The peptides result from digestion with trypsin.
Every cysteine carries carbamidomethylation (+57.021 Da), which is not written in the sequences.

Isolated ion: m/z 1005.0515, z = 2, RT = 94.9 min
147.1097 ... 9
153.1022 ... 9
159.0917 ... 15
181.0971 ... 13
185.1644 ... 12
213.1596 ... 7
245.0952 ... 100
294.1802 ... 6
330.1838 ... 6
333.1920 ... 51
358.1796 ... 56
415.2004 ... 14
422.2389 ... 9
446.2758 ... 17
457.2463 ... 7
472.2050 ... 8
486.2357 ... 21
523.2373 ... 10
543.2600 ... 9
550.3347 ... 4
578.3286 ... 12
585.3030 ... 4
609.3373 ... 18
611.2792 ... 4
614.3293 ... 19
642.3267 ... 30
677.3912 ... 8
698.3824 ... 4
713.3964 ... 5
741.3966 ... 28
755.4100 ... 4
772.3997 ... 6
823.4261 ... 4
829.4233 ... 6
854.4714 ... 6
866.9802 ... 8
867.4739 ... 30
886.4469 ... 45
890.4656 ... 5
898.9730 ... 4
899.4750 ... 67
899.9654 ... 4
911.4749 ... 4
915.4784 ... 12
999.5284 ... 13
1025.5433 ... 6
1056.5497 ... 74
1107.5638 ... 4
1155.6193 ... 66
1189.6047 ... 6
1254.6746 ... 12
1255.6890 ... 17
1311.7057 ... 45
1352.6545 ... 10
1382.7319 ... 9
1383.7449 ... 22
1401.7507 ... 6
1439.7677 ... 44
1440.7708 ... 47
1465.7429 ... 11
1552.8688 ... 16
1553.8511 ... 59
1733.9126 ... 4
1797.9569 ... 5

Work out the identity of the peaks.
* 333.19 = y2 +WK
* 446.28 = y3 +I
* 609.34 = y4 +Y
* 772.40 = y5 +Y
* 829.42 = y6 +G
* 886.45 = y7 +G
* 999.53 = y8 +L
* 1056.55 = y9 +G
* 1155.62 = y10 +V
* 1311.71 = y12 +GV
* 1439.77 = y14 +GA
* 898.97 = y17^2+ +PM[+15.9949]L
* 213.16 = b2 +VL
* 457.25 = b4 +PM[+15.9949]
* 698.38 = b7 +LGA
* 755.41 = b8 +G
* 854.47 = b9 +V
* 890.47 = y17-NH3^2+
* 185.16 = a2
* 245.10 = int PM[+15.9949]
* 358.18 = int LPM[+15.9949]
* 415.20 = int PM[+15.9949]LG
* 486.24 = int PM[+15.9949]LGA
* 543.26 = int PM[+15.9949]LGAG
* 159.09 = imm. W
* 1440.77 = y14 iso1

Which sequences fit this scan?
#1 VLPM[+15.9949]LGAGVVGLGGYYIWK - 99%

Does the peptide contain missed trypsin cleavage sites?
None present.

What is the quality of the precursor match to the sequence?
The calculated value is m/z 1005.0501, and the resulting error is +1.4 ppm.